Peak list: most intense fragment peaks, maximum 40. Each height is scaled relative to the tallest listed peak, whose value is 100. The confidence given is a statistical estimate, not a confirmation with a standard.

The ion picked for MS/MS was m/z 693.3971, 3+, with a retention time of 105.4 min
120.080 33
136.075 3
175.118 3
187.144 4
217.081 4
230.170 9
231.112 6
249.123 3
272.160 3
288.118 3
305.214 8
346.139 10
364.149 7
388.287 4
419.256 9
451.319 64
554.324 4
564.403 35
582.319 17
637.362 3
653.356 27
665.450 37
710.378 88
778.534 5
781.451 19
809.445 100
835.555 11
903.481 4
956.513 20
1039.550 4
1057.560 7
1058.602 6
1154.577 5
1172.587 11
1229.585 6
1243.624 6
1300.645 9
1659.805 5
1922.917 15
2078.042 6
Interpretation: [+304.2071]-NYAGVFTDAGLTLK[+304.2071]
Reliability: confident
Formula: C83[13C]14H154N18[15N]4O27 | Calculated monoisotopic mass: 2077.1705 Da | Error: -0.5 ppm | Explained intensity: 89% | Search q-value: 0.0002 | Organism: Bos taurus
Labelled peaks:
120.080 33 immonium F
136.075 3 immonium Y
175.118 3 ?
187.144 4 ?
217.081 4 int(TD)
230.170 9 ?
231.112 6 int(FT-H2O)
249.123 3 int(FT)
272.160 3 int(GLT)
288.118 3 int(TDA)
305.214 8 cleaved tag
346.139 10 int(FTD-H2O)
364.149 7 int(FTD)
388.287 4 ?
419.256 9 b1
451.319 64 y1
554.324 4 a2
564.403 35 y2
582.319 17 b2
637.362 3 ?
653.356 27 b3
665.450 37 y3
710.378 88 b4
778.534 5 y4
781.451 19 a5
809.445 100 b5
835.555 11 y5
903.481 4 ?
956.513 20 b6
1039.550 4 b7-H2O
1057.560 7 b7
1058.602 6 ?
1154.577 5 b8-H2O
1172.587 11 b8
1229.585 6 ?
1243.624 6 b9
1300.645 9 b10
1659.805 5 ?
1922.917 15 ?
2078.042 6 ?

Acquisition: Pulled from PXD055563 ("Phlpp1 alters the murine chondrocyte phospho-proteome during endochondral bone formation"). The origin of the sample is Mus musculus. Recorded for this sample: material: chondrocytes; extract: total protein (unenriched); fraction: 01. The proteins had been digested by trypsin. The mass spectrometer used for acquisition was Orbitrap Fusion Lumos.